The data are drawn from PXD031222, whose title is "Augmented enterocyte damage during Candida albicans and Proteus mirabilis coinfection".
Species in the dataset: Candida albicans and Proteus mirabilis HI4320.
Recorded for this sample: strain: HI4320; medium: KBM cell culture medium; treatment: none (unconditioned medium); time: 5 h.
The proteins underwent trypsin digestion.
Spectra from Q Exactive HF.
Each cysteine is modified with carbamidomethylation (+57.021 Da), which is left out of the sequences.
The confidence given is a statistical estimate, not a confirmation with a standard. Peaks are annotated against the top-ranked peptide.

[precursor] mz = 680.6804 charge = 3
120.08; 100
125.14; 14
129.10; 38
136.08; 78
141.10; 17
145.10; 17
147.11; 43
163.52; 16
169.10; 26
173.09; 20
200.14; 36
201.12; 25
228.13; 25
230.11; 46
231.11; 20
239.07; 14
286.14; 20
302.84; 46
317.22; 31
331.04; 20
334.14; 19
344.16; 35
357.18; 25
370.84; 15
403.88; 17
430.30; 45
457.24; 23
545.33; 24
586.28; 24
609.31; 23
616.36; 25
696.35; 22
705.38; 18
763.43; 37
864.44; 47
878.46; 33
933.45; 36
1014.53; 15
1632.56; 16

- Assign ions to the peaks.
  147.11: y1
317.22: y3
430.30: y4
545.33: y5
763.43: y7
878.46: y8
230.11: b2
344.16: b3
457.24: b4
586.28: b5
129.10: y1-H2O
145.10: internal TA-CO
173.09: internal TA
200.14: internal NI-CO
228.13: internal NI
286.14: internal DLG
334.14: internal DFA
357.18: internal NIE
120.08: imm(F)
136.08: imm(Y)

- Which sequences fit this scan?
    TQNIELTAQYDFADLGIK	0.99

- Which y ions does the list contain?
  y1, y3, y4, y5, y7 and y8.

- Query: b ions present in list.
  b2, b3, b4 and b5.